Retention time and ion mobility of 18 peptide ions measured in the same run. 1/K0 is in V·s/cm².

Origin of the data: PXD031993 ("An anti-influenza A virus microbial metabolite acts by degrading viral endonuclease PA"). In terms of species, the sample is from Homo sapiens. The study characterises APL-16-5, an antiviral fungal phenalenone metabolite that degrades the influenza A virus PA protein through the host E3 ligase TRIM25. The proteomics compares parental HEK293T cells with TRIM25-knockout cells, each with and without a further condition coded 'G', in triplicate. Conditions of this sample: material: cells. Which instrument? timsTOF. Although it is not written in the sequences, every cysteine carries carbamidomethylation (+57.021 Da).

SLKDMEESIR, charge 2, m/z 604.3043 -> 1/K0 0.942, RT 28.5 min
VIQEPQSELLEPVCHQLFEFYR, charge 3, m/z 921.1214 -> 1/K0 1.027, RT 80.2 min
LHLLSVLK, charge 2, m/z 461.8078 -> 1/K0 0.850, RT 46.3 min
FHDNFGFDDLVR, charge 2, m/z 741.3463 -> 1/K0 1.035, RT 58.2 min
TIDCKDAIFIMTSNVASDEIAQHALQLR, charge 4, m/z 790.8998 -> 1/K0 0.972, RT 81.1 min
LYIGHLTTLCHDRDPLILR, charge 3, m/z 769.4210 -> 1/K0 1.007, RT 53.7 min
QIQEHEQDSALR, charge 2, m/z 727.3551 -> 1/K0 1.010, RT 9.2 min
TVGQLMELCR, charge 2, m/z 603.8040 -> 1/K0 0.917, RT 45.2 min
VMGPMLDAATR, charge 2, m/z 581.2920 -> 1/K0 0.895, RT 39.2 min
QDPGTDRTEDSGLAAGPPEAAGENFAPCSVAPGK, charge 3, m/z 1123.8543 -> 1/K0 1.079, RT 46.4 min
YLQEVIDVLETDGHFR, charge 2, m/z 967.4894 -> 1/K0 1.257, RT 78.8 min
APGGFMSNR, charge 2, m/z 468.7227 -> 1/K0 0.817, RT 19.0 min
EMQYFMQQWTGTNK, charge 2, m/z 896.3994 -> 1/K0 1.089, RT 60.4 min
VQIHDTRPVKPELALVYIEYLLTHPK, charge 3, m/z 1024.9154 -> 1/K0 1.272, RT 83.8 min
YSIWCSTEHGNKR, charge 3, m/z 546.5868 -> 1/K0 0.819, RT 19.0 min
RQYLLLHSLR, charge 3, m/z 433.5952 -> 1/K0 0.785, RT 32.3 min
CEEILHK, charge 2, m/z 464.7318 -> 1/K0 0.803, RT 9.6 min
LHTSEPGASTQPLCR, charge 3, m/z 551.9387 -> 1/K0 0.800, RT 15.9 min